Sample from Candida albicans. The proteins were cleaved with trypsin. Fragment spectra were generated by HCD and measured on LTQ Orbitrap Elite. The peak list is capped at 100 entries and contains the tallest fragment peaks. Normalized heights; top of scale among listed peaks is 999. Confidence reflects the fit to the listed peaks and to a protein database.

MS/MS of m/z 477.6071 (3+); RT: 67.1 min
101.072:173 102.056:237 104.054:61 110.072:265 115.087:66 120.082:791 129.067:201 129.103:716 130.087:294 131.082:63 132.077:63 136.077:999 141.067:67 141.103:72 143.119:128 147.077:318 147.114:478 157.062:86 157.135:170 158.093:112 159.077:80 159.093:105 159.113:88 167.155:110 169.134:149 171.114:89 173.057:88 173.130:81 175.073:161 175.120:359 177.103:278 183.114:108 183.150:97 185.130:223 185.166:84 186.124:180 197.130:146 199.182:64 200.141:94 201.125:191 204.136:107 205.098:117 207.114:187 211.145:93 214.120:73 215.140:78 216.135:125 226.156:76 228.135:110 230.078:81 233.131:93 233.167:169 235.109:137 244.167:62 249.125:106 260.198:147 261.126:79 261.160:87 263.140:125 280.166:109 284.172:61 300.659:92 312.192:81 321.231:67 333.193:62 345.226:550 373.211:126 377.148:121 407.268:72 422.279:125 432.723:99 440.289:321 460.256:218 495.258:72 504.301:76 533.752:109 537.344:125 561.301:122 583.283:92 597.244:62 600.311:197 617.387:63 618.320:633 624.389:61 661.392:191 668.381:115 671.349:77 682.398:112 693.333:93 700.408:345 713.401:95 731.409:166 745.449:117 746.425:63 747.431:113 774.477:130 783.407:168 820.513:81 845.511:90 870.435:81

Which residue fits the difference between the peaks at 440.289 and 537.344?
Subtraction gives 97.055, which matches the residue mass of proline (P) (97.053).

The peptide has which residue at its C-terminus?
Residue: arginine (R).

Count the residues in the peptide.
It contains 13 residues.

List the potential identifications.
KPLTPYLGTDGLR (very high)

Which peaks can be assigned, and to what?
ion	m/z
imm Y	136.077
y1-NH3	158.093
y1	175.120
b2	226.156
y6-H2O++	300.659
internal PLT	312.192
b3-H2O	321.231
y3	345.226
b4-H2O	422.279
b4	440.289
y4	460.256
b5	537.344
y5	561.301
y6-H2O	600.311
y6	618.320
b6-H2O	682.398
b6	700.408
y7-H2O	713.401
y7	731.409